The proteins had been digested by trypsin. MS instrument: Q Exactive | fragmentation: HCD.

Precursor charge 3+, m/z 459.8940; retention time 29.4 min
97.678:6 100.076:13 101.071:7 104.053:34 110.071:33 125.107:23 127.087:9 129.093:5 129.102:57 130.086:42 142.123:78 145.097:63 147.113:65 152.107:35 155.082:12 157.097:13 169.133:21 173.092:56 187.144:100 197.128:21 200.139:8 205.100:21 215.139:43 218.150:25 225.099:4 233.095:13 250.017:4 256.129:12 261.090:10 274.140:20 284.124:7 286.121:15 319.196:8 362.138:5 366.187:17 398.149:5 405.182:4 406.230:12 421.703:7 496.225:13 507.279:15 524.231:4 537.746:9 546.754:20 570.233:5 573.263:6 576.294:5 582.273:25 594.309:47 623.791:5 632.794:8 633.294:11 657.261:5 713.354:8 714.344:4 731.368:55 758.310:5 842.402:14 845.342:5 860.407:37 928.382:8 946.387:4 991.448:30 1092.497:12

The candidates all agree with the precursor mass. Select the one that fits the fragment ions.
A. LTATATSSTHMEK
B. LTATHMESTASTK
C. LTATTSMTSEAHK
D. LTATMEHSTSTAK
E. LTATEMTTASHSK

D = LTATMEHSTSTAK. Matches among the b and y ions: 8 for A, 11 for B, 8 for C, 16 for D and 10 for E.

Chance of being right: 99%
Annotation: 187.144: a2; 147.113: y1; 145.097: TA-CO internal; 129.102: y1-H2O; 173.092: TA internal; 731.368: y7; 594.309: y6; 215.139: b2; 130.086: y1-NH3; 860.407: y8; 104.053: imm. M; 110.071: imm. H; 991.448: y9; 582.273: y11 2+; 218.150: y2; 205.100: TM-CO internal; 197.128: b2-H2O; 546.754: y10 2+; 274.140: TAT internal; 366.187: y7 2+; 507.279: y5; 842.402: y8-H2O; 496.225: y9 2+; 233.095: TM internal; 256.129: TAT-H2O internal; 406.230: y4; 1092.497: y10; 155.082: TA-H2O internal; 633.294: y12 2+ M+1; 261.090: ME internal; 537.746: y10-H2O 2+; 200.139: y2-H2O; 632.794: y12 2+; 319.196: y3; 713.354: y7-H2O; 421.703: y8-H2O 2+; 573.263: y11-H2O 2+; 398.149: MEH internal; 623.791: y12-H2O 2+; 576.294: y6-H2O; 362.138: TME internal; 225.099: HS internal; 405.182: TATM internal; 714.344: y7-NH3